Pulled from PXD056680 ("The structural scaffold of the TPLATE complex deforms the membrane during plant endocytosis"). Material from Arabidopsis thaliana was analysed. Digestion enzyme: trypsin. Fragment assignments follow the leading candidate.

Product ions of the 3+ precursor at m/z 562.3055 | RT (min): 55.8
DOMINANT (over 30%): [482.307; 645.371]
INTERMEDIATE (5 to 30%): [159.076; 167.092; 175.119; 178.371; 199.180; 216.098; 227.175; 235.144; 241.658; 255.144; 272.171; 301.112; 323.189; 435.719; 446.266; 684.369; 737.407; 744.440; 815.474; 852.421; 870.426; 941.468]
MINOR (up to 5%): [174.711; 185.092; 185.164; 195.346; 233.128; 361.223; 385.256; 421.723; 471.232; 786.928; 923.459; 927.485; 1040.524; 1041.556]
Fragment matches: 175.12 (y1 +R) | 272.17 (y2 +P) | 385.26 (y3 +L) | 482.31 (y4 +P) | 241.66 (y4++) | 645.37 (y5 +Y) | 323.19 (y5++) | 744.44 (y6 +V) | 815.47 (y7 +A) | 227.18 (b2 +IL) | 684.37 (b7) | 870.43 (b8 +E[Carbamidomethyl]) | 941.47 (b9 +A) | 255.14 (y2-NH3) | 852.42 (b8-H2O) | 923.46 (b9-H2O) | 199.18 (a2) | 216.10 (internal SQ) | 301.11 (internal GGE[Carbamidomethyl])
Ranking:
  ILSQQGGE[Carbamidomethyl]AVYPLPR - 55%
  [Carbamidomethyl]-ILSQQGGEAVYPLPR - 15%
Same sequence; the site is what is uncertain.